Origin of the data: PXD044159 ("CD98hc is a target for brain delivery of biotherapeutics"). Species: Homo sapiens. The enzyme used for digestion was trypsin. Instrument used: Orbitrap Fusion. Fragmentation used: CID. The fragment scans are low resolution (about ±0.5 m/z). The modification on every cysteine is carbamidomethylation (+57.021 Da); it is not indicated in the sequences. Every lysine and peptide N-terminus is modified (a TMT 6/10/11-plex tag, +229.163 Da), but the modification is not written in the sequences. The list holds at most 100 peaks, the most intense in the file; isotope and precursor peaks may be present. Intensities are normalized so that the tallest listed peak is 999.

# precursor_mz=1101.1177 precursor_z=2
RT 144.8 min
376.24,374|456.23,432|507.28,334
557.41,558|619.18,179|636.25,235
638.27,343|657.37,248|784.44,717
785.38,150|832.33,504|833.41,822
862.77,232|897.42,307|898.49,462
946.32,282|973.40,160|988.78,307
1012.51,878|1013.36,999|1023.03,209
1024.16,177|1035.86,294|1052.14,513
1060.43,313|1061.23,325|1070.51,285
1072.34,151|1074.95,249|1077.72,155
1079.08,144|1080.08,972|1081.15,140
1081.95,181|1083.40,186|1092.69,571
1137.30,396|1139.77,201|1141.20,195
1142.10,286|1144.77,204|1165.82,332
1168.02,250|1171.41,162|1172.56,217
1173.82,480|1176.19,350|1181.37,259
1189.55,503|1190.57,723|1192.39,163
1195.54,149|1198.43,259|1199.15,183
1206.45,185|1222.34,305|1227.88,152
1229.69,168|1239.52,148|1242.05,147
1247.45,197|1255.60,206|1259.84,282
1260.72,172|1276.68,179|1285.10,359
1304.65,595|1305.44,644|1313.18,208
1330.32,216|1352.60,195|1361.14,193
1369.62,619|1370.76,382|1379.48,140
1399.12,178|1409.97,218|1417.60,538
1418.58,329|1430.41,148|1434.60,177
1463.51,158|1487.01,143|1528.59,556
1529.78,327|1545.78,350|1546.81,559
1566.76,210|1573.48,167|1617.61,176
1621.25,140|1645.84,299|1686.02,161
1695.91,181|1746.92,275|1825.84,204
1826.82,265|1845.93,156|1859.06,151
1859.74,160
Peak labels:
  1012.51 b7
  784.44 b5
  1369.62 b10
  1304.65 y9
  557.41 b3
  1417.60 y10
  832.33 y5
  1189.55 y8
  456.23 b2
  1370.76 b10 M+1
  376.24 y1
  1545.78 y11
  638.27 b4-18
  507.28 y2
  1418.58 y10 M+1
  1060.43 y7
  897.42 b6
  946.32 y6
  1826.82 b14 M+1
  636.25 y3
  1255.60 b9
  1825.84 b14
  1352.60 b10-17
  785.38 b5 M+1
Potential peptides:
1) IITVQLDENNPVEMK	99%
Precursor error: +1.3 ppm | Matched intensity: 31% | Backbone bonds with an ion: 12 of 14 | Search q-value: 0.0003 | Protein: Laminin subunit alpha-1 (LAMA1, P25391) | Measured neutral mass: 2200.221 Da | Residues whose order the peaks leave open: I1-I2, P11-V12